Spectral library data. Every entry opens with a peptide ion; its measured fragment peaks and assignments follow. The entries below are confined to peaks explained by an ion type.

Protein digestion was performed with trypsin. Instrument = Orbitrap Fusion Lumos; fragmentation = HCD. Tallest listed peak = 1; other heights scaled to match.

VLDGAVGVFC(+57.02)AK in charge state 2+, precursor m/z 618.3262
-----
86.097[0.250] (imm L/I)
120.081[0.114] (imm F)
129.103[0.080] (y1-H2O+)
130.087[0.026] (y1-NH3+)
147.113[0.058] (y1+)
173.056[0.031] (internal DG)
185.165[1.000] (a2+)
200.140[0.028] (y2-H2O+)
201.124[0.033] (y2-NH3+)
213.161[0.331] (b2+)
218.151[0.057] (y2+)
219.150[0.075] (internal VF-CO)
228.135[0.049] (internal GAV)
229.119[0.053] (internal LD)
244.094[0.169] (internal DGA)
247.145[0.026] (internal VF)
286.141[0.053] (internal LDG)
327.204[0.022] (internal AVGV)
328.188[0.131] (b3+)
343.163[0.233] (internal DGAV)
357.178[0.096] (internal LDGA)
378.182[0.152] (y3+)
385.210[0.032] (b4+)
428.252[0.085] (a5+)
438.237[0.030] (b5-H2O+)
456.247[0.141] (b5+)
525.251[0.253] (y4+)
527.322[0.024] (a6+)
555.316[0.024] (b6+)
624.319[0.062] (y5+)
681.341[0.666] (y6+)
780.409[0.391] (y7+)
851.447[0.082] (y8+)
908.468[0.237] (y9+)
1023.495[0.599] (y10+)
1136.577[0.046] (y11+)
-----
Confidence in the match: firm

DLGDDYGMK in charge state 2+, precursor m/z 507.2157
-----
84.081[0.046] (imm K-NH3)
86.097[0.490] (imm L/I)
88.040[0.028] (a1+)
104.053[0.033] (imm M)
129.103[0.086] (y1-H2O+)
130.087[0.032] (y1-NH3+)
136.076[0.126] (imm Y)
143.119[0.022] (internal LG-CO)
147.114[0.062] (y1+)
171.114[0.013] (internal LG)
201.124[1.000] (a2+)
229.119[0.090] (b2+)
278.155[0.029] (y2+)
335.177[0.059] (y3+)
498.241[0.078] (y4+)
613.268[0.051] (y5+)
728.296[0.034] (y6+)
785.317[0.407] (y7+)
-----
Confidence in the match: firm